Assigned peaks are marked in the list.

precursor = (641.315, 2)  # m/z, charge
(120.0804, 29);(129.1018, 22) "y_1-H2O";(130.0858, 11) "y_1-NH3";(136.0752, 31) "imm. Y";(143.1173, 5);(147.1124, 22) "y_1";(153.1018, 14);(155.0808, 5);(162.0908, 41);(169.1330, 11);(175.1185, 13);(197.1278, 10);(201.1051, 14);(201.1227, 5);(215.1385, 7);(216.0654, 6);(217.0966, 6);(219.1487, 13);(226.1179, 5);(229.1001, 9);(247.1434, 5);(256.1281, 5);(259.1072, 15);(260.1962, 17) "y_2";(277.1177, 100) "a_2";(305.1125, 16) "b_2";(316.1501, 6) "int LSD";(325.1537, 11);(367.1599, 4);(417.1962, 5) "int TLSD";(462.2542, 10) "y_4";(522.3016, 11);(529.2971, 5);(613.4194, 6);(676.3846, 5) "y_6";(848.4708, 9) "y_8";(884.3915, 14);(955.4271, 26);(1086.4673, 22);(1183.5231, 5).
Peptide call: (+26)-DYETATLSDIK (85%)
Explained intensity: 44%
Source protein: Alpha-actinin-4 (ACTN4, O43707)
Protein positions: 440-450
Protein's organism: Homo sapiens
Precursor neutral mass: 1280.615 Da
Residues the ladder does not order: D1-Y2, T4-A5, T6-L7, S8-D9

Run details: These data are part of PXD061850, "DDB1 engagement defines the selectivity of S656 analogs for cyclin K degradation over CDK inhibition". Sample from Homo sapiens. Experimental condition: strain: OCI-AML5; material: cells. The proteins underwent trypsin digestion. These are HCD spectra acquired on Q Exactive HF.